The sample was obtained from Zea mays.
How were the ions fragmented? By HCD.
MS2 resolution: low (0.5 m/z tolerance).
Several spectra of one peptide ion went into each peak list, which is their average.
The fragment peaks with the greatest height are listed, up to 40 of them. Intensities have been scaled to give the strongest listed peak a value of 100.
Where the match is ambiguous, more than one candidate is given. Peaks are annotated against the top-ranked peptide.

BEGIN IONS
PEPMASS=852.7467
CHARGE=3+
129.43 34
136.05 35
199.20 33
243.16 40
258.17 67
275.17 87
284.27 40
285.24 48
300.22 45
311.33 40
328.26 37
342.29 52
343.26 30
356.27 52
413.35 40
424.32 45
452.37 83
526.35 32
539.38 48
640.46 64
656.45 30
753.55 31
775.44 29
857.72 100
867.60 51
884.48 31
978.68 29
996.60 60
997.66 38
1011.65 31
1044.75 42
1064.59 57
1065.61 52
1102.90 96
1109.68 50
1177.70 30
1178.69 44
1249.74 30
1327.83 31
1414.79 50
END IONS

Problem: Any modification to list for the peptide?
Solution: No reportable modification.

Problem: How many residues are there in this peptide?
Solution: It has 24 residues.

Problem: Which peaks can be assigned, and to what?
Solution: 284.27 [y_2] | 452.37 [y_4] | 539.38 [y_5] | 640.46 [y_6] | 753.55 [y_7] | 867.60 [y_8] | 996.60 [y_9] | 1109.68 [y_10] | 1327.83 [y_12] | 1414.79 [y_13] | 857.72 [y_16++] | 1044.75 [y_19++] | 285.24 [b_3] | 356.27 [b_4] | 1011.65 [b_10] | 978.68 [y_9-H2O] | 997.66 [y_9 isotope]

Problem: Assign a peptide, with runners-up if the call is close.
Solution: LGNALMQDPAMSSMLENLTSPAHK
Est. probability: 99%